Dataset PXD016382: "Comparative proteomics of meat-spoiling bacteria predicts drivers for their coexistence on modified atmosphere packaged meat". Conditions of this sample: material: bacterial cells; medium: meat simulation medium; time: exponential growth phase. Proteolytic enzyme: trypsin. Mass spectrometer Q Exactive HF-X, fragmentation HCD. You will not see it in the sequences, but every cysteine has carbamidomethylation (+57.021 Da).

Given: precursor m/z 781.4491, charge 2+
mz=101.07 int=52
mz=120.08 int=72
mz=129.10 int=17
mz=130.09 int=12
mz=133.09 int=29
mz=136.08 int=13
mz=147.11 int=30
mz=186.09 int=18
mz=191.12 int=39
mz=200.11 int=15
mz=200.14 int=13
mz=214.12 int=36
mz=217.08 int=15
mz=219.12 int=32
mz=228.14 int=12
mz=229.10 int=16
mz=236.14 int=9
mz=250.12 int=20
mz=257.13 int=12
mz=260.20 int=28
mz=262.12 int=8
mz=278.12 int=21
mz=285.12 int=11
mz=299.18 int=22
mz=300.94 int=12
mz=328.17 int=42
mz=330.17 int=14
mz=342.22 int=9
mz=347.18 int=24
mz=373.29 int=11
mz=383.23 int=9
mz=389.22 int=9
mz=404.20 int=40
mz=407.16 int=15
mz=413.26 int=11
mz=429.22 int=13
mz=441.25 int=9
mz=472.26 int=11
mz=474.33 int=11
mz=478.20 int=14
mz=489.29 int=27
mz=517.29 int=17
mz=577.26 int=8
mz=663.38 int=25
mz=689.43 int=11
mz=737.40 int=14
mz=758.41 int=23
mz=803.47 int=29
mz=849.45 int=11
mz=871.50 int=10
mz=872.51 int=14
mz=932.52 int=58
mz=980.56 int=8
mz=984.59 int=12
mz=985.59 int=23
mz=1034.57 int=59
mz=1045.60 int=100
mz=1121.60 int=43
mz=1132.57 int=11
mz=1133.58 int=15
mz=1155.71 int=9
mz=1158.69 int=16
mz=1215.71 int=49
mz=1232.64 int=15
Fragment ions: y1 +K at 147.11, y2 +L at 260.20, y3 +L at 373.29, y4 +T at 474.33, y6 +NT at 689.43, y7 +N at 803.47, y8 +E at 932.52, y9 +I at 1045.60, y10 +I at 1158.69, y11 +G at 1215.71, b2 +FA at 219.12, b3 +Q at 347.18, b4 +G at 404.20, b5 +I at 517.29, y1-H2O at 129.10, y1-NH3 at 130.09, y12-H2O^2 at 663.38, a2 at 191.12, a5 at 489.29, internal-QG at 186.09, internal-AQ at 200.11, internal-NN at 229.10, internal-AQG at 257.13, internal-QGI at 299.18, imm Q at 101.07, imm F at 120.08
Match: FAQGIIENNTTLLK 90%
Formula: C70H116N18O22 | Monoisotopic mass: 1560.8512 Da | Precursor error: +20.8 ppm | Bond coverage: 11 of 13 | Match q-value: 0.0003 | From protein: phosphomevalonate kinase (PmvaK, A0A1D2KFS0) | Species: Brochothrix thermosphacta | Observed mass: 1560.884 Da | Order not shown by the fragments: F1-A2, N9-T10
Likely also present: NYEAVILPNESALK (2+, m/z 780.93): b2 at 278.12, b3 at 407.16, b4 at 478.20, y7 at 758.41, y8 at 871.50